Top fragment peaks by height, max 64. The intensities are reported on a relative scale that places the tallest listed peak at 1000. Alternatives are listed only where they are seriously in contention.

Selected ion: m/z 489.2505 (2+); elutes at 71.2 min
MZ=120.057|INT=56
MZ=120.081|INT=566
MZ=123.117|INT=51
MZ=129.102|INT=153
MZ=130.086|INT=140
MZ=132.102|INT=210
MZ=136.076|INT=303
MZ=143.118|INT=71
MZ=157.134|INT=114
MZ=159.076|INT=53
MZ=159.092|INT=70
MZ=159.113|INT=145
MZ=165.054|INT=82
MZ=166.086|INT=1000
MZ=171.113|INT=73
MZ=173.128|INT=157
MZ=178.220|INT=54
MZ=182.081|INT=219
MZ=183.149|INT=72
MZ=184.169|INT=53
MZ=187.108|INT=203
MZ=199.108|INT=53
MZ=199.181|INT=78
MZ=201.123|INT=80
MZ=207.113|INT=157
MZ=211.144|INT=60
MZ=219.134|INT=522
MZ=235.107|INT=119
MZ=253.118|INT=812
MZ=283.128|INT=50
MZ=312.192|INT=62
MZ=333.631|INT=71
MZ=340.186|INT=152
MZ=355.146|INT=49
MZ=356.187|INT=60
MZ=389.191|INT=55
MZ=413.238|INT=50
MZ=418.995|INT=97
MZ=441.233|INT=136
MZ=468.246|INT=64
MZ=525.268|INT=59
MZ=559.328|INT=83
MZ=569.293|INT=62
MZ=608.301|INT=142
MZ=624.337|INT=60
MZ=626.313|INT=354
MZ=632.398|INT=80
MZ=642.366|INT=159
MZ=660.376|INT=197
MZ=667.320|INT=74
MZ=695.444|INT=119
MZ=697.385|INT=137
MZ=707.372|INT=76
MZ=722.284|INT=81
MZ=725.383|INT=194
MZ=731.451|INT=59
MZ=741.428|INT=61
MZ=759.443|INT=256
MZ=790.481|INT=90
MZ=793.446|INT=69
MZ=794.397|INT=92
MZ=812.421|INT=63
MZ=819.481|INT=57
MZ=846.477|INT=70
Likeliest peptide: TPLEQGVSF
P(correct): 99%
PTMs: none; Formula: C44H68N10O15; Theoretical neutral mass: 976.4866 Da; Precursor mass error: -0.1 ppm; Bonds covered: 7 of 8; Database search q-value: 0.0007; From protein: SR-related and CTD-associated factor 8 (SCAF8, Q9UPN6); Position in protein: 251-259; Taxon: Homo sapiens; Neutral mass: 976.486 Da; Order not shown by the fragments: T1-P2
Fragment annotation: 120.08 -> immonium F; 159.11 -> int(VS-CO); 166.09 -> y1; 171.11 -> a2; 183.15 -> int(PL-CO); 187.11 -> int(VS); 199.11 -> b2; 211.14 -> int(PL); 235.11 -> y2-H2O; 253.12 -> y2; 312.19 -> b3; 340.19 -> int(PLE); 413.24 -> a4; 441.23 -> b4; 468.25 -> int(PLEQ); 525.27 -> int(PLEQG); 569.29 -> b5; 608.30 -> b6-H2O; 624.34 -> int(PLEQGV); 626.31 -> b6; 697.39 -> a7; 707.37 -> b7-H2O; 725.38 -> b7; 794.40 -> b8-H2O; 812.42 -> b8

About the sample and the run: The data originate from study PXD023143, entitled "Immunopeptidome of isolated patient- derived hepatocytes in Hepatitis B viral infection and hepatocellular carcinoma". The specimen is from Homo sapiens. The study maps HLA class I peptides presented by primary hepatocytes isolated from liver tissue of patients with HBV infection and/or hepatocellular carcinoma, to find HBV-derived and tumour-associated antigen peptides for immunotherapy. Hepatocytes from tumour-free and tumour tissues were isolated without perfusion, HLA-I complexes were immunoprecipitated, and the eluted peptides were identified by LC-MS/MS. The sample: extract: HLA-I bound peptides (immunoprecipitation). No protease digestion was performed before the peptides were measured. Instrument: Orbitrap Fusion Lumos (fragmentation by HCD).